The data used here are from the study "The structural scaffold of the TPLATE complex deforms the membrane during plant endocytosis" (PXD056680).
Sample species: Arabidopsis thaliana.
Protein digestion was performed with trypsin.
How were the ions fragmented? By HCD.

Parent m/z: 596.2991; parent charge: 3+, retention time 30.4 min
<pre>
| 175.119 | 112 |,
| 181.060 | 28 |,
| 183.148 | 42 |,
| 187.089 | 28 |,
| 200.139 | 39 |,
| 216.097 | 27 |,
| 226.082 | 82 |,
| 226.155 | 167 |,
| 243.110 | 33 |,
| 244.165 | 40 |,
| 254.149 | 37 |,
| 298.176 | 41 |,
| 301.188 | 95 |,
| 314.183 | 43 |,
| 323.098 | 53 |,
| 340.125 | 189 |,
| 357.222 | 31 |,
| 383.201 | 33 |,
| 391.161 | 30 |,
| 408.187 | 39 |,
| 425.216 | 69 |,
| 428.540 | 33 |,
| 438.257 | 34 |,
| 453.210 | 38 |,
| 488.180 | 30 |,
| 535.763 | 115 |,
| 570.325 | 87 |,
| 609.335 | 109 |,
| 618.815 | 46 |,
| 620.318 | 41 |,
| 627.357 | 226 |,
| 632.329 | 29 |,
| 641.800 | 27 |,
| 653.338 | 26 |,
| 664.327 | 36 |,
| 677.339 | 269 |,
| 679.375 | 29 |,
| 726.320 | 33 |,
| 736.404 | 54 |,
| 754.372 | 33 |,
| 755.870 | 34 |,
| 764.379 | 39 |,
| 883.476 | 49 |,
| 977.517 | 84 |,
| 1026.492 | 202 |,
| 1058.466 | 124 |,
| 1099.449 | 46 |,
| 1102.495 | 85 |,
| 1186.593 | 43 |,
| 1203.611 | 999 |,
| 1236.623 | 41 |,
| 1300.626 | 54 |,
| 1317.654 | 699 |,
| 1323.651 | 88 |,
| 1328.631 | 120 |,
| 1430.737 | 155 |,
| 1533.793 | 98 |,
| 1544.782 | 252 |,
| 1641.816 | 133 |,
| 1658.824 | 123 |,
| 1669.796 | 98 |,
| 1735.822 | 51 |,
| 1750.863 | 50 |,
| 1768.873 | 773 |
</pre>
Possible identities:
  QNNLNPERPDSAYLR (0.99)
Modifications: none; Chemical formula: C75H119N25O26; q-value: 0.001; Residues whose order the peaks leave open: P6-E7, R8-D10, S11-L14
Peak annotations:
<pre>
| 175.119 | 112 | "y1",
| 181.060 | 28 | "unknown",
| 183.148 | 42 | "unknown",
| 187.089 | 28 | "unknown",
| 200.139 | 39 | "unknown",
| 216.097 | 27 | "unknown",
| 226.082 | 82 | "b2-NH3",
| 226.155 | 167 | "unknown",
| 243.110 | 33 | "b2",
| 244.165 | 40 | "unknown",
| 254.149 | 37 | "unknown",
| 298.176 | 41 | "unknown",
| 301.188 | 95 | "unknown",
| 314.183 | 43 | "unknown",
| 323.098 | 53 | "unknown",
| 340.125 | 189 | "b3-NH3",
| 357.222 | 31 | "unknown",
| 383.201 | 33 | "internal-PER",
| 391.161 | 30 | "unknown",
| 408.187 | 39 | "unknown",
| 425.216 | 69 | "unknown",
| 428.540 | 33 | "unknown",
| 438.257 | 34 | "unknown",
| 453.210 | 38 | "b4-NH3",
| 488.180 | 30 | "unknown",
| 535.763 | 115 | "unknown",
| 570.325 | 87 | "unknown",
| 609.335 | 109 | "y5",
| 618.815 | 46 | "unknown",
| 620.318 | 41 | "unknown",
| 627.357 | 226 | "unknown",
| 632.329 | 29 | "unknown",
| 641.800 | 27 | "unknown",
| 653.338 | 26 | "unknown",
| 664.327 | 36 | "unknown",
| 677.339 | 269 | "unknown",
| 679.375 | 29 | "unknown",
| 726.320 | 33 | "unknown",
| 736.404 | 54 | "unknown",
| 754.372 | 33 | "unknown",
| 755.870 | 34 | "unknown",
| 764.379 | 39 | "y13-NH3++",
| 883.476 | 49 | "unknown",
| 977.517 | 84 | "y8",
| 1026.492 | 202 | "unknown",
| 1058.466 | 124 | "unknown",
| 1099.449 | 46 | "unknown",
| 1102.495 | 85 | "unknown",
| 1186.593 | 43 | "y10-NH3",
| 1203.611 | 999 | "y10",
| 1236.623 | 41 | "unknown",
| 1300.626 | 54 | "y11-NH3",
| 1317.654 | 699 | "y11",
| 1323.651 | 88 | "unknown",
| 1328.631 | 120 | "unknown",
| 1430.737 | 155 | "y12",
| 1533.793 | 98 | "unknown",
| 1544.782 | 252 | "y13",
| 1641.816 | 133 | "unknown",
| 1658.824 | 123 | "y14",
| 1669.796 | 98 | "unknown",
| 1735.822 | 51 | "unknown",
| 1750.863 | 50 | "unknown",
| 1768.873 | 773 | "unknown"
</pre>